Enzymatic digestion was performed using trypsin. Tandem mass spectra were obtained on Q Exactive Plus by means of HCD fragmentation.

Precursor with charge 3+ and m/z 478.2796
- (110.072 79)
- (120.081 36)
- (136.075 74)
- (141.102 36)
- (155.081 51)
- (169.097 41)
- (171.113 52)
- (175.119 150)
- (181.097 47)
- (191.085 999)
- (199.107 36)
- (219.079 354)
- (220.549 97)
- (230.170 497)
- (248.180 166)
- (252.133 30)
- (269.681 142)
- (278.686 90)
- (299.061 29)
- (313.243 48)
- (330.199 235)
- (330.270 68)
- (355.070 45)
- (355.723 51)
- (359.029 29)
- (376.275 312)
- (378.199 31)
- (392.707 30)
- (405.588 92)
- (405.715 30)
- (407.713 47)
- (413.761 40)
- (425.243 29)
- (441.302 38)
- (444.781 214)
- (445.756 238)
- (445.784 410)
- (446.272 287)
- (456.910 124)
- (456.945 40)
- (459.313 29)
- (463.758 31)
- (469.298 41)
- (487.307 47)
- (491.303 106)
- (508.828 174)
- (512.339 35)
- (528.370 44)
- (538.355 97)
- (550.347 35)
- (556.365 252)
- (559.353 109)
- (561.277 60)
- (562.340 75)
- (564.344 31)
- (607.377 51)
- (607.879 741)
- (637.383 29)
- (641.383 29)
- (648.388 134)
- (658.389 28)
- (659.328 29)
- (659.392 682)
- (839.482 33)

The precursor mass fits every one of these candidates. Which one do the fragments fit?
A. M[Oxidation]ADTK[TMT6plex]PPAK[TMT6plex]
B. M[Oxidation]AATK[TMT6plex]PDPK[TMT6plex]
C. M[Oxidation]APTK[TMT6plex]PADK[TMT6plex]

Candidate C, M[Oxidation]APTK[TMT6plex]PADK[TMT6plex]. Matched b and y ion counts: 3 for A, 3 for B and 9 for C.

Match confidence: 99%
Ion assignments: 141.102: int(AP-CO), 155.081: b2-CH4SO, 169.097: int(AP), 171.113: int(PT-CO), 181.097: int(PT-H2O), 191.085: a2, 199.107: int(PT), 219.079: b2, 230.170: cleaved tag, 252.133: b3-CH4SO, 330.199: y4++, 376.275: y1, 405.588: y7+++, 441.302: int(TK[TMT6plex]-H2O), 456.945: prec-CH4SO+++, 459.313: int(TK[TMT6plex]), 491.303: y2, 508.828: y5++, 538.355: int(PTK[TMT6plex]-H2O), 550.347: y6-H2O++, 556.365: int(PTK[TMT6plex]), 559.353: y6++, 562.340: y3, 607.879: y7++, 641.383: y4-H2O, 659.392: y4, 839.482: int(PTK[TMT6plex]PAD)